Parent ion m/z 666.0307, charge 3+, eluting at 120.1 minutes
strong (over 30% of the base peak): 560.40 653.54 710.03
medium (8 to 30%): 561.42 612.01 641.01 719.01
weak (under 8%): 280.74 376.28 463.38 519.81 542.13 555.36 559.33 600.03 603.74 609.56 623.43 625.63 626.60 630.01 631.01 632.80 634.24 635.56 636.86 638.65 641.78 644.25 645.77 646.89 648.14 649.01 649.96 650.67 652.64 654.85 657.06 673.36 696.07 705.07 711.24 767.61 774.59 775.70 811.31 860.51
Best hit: [+229.1629]-HYYESEALTIPSK[+229.1629] (confidence 98%)
Modified residues: a TMT 6/10/11-plex tag on the N-terminus and a TMT 6/10/11-plex tag on K13
Calculated monoisotopic mass: 1995.0719 Da
Error: -0.8 ppm
Share of listed intensity explained: 73%
Peak assignments:
- b10-H2O 2+, 710.03
- y3, 560.40
- b9-H2O 2+, 653.54
- y3 M+1, 561.42
- b8 2+, 612.01
- b10 2+, 719.01
- b7 2+, 555.36
- y10 2+, 652.64
- y1, 376.28

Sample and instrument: In terms of species, the sample is from Mus musculus. Protease for the digest: trypsin. Instrument: Orbitrap Fusion Lumos, CID. Fragment tolerance: 0.5 m/z.